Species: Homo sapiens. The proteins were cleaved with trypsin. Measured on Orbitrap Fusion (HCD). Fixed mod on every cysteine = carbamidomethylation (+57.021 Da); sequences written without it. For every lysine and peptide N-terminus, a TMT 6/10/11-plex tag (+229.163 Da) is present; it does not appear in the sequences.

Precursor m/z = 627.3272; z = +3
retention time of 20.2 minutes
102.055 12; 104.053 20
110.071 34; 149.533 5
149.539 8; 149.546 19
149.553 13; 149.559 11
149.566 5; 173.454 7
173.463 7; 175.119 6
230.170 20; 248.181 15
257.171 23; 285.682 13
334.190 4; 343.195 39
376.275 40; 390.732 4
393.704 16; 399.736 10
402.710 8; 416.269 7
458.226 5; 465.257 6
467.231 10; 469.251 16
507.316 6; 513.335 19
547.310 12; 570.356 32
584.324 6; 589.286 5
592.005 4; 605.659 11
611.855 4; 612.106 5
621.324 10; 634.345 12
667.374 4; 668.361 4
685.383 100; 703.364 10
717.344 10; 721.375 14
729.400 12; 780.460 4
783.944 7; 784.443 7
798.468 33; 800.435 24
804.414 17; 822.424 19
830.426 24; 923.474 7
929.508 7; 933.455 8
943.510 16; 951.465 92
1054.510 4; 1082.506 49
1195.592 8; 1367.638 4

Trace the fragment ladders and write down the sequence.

Precursor neutral mass is 1878.960 Da (m/z 627.3272, charge state 3+).

y ions: C-terminus first, starting mass water plus a proton (19.018):
y1 376.275: +357.257 = K(+229.16)
y2 513.335: +137.060 = H
y3 570.356: +57.021 = G
y4 685.383: +115.027 = maybe D
y5 798.468: +113.085 = L/I
y6 929.508: +131.040 = M
From the last y ion up to MH+: 950.46 = an unresolved gap

b ions read from the N-terminal end; the starting point is a proton (1.007):
b ion 416.269: +415.262 = a gap (could be W, or S + V, after taking off the terminal +229.16, in either order)
b ion 547.310: +131.041 = M
b ion 634.345: +87.035 = S
b ion 721.375: +87.030 = S
b ion 822.424: +101.049 = T
b ion 951.465: +129.041 = E
b ion 1082.506: +131.041 = M
b ion 1195.592: +113.086 = L/I
b ion 1367.638: +172.046 = a gap (could be D + G, in either order)
From: last b ion; to: whole peptide (MH+ - H2O); difference: 494.32 = a gap (could be H + K(+229.16), in either order)

So far the sequence reads [415.262 Da]MSSTEML[115.027 Da]GHK, with masses in place of the unread parts. Read L as L or I.

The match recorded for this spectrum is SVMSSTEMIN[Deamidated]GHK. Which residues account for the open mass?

- [TMT6plex]-SV: calculated 415.263, observed 415.262
- N[Deamidated]: calculated 115.027, observed 115.027
Its calculated mass is 1878.959 Da, and the precursor gives 1878.960.

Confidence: 0.99
What each peak is: 685.383 y4; 951.465 b7; 1082.506 b8; 376.275 y1; 343.195 y4²⁺; 110.071 immonium H; 798.468 y5; 570.356 y3; 257.171 y2²⁺; 230.170 intact tag; 104.053 immonium M; 513.335 y2; 822.424 b6; 804.414 b6-H2O; 721.375 b5; 285.682 y3²⁺; 547.310 b3; 102.055 immonium E; 634.345 b4; 399.736 y5²⁺; 621.324 precursor-H2O³⁺; 703.364 b5-H2O; 1195.592 b9; 933.455 b7-H2O; 416.269 b2; 923.474 a7; 929.508 y6; 465.257 y6²⁺; 667.374 y4-H2O; 1367.638 b11; 668.361 y4-NH3; 1054.510 a8